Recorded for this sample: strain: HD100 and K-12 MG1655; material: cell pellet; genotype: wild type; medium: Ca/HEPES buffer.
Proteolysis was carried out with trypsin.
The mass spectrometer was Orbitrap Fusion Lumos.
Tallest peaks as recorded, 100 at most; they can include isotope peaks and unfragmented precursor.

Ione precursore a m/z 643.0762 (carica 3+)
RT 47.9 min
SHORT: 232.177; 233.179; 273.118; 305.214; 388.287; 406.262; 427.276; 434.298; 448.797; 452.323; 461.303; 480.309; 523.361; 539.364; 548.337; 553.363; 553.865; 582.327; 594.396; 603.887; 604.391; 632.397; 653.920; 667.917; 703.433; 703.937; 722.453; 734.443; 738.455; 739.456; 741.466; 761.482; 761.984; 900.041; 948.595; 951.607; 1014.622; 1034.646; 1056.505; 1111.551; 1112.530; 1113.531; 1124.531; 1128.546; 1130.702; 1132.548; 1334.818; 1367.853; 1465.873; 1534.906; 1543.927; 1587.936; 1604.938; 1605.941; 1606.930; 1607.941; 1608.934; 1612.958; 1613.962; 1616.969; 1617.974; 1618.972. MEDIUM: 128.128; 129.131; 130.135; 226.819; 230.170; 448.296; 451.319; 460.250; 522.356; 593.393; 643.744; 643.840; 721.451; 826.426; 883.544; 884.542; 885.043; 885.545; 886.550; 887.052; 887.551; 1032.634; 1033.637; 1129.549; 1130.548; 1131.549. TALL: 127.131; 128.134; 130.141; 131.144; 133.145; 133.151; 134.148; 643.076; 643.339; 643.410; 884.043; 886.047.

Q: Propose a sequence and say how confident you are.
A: (tmtpro)-TGK(tmtpro)PLTGAAAK(tmtpro)
How sure: 0.99
Other contenders: none in contention

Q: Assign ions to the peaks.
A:
| m/z | ion |
|---|---|
| 451.319 | y1 |
| 522.356 | y2 |
| 593.393 | y3 |
| 721.451 | y5 |
| 1032.634 | y8 |
| 761.482 | y10 2+ |
| 406.262 | b1 |
| 448.296 | b3 2+ |
| 553.363 | b5 2+ |
| 603.887 | b6 2+ |
| 632.397 | b7 2+ |
| 1334.818 | b8 |
| 667.917 | b8 2+ |
| 703.433 | b9 2+ |
| 1014.622 | y8-H2O |
| 643.076 | p 3+ |
| 305.214 | tag ion |
| 127.131 | tag reporter |
| 128.128 | tag reporter |
| 128.134 | tag reporter |
| 129.131 | tag reporter |
| 130.135 | tag reporter |
| 130.141 | tag reporter |
| 131.144 | tag reporter |
| 133.145 | tag reporter |
| 133.151 | tag reporter |
| 134.148 | tag reporter |
| 448.797 | b3 2+ 13C |
| 452.323 | y1 13C |
| 523.361 | y2 13C |
| 553.865 | b5 2+ 13C |
| 594.396 | y3 13C |
| 604.391 | b6 2+ 13C |
| 643.410 | p 3+ 13C |
| 643.744 | p 3+ 13C2 |
| 703.937 | b9 2+ 13C |
| 722.453 | y5 13C |
| 761.984 | y10 2+ 13C |
| 1033.637 | y8 13C |
| 1034.646 | y8 13C2 |
Further peaks fit a co-eluting peptide: (tmtpro)-GVSYDGLDR, charge 2, m/z 643.34; its peaks: y4 460.250, b2 461.303, b3 548.337, b5 826.426, b8 1111.551